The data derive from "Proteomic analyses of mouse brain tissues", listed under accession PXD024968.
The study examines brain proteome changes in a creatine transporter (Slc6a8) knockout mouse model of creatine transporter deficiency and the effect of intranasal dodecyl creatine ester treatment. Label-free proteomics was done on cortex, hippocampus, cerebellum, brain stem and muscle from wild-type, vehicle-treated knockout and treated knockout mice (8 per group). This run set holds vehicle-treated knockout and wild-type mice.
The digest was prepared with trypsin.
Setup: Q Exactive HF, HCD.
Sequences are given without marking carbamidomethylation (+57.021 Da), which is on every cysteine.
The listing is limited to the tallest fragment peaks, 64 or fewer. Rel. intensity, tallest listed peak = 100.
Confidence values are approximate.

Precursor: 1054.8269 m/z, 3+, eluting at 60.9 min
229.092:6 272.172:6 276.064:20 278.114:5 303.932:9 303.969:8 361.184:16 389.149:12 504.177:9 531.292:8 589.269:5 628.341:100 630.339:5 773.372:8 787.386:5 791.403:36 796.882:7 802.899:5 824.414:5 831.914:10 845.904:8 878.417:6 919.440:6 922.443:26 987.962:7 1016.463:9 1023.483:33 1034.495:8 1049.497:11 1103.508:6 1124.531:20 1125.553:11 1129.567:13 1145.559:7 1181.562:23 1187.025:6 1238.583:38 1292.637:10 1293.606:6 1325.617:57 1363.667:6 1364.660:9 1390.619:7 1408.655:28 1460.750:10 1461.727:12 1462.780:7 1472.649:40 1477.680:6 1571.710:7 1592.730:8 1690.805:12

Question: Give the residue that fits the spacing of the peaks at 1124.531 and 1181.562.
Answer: The distance between the peaks is 57.031, which fits the residue mass of glycine (G), 57.021.

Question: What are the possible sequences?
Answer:
1. CDIDIRKDLYANNVM(ox)SGGTTMYPGIADR - very strong

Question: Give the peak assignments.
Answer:
* 361.184 = y3 +ADR
* 531.292 = y5 +GI
* 628.341 = y6 +P
* 791.403 = y7 +Y
* 922.443 = y8 +M
* 1023.483 = y9 +T
* 1124.531 = y10 +T
* 1181.562 = y11 +G
* 1238.583 = y12 +G
* 1325.617 = y13 +S
* 1472.649 = y14 +M(ox)
* 1571.710 = y15 +V
* 276.064 = b2 +CD
* 389.149 = b3 +I
* 504.177 = b4 +D
* 1129.567 = b9
* 1292.637 = b10 +Y
* 1363.667 = b11 +A
* 1690.805 = b14 +NNV
* 845.904 = b14^2
* 919.440 = b15^2 +M(ox)
* 1408.655 = y14-CH4SO
* 229.092 = internal-NN
* 1364.660 = b11 M+1

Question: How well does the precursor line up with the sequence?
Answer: Calc. m/z 1054.8266, error +0.3 ppm.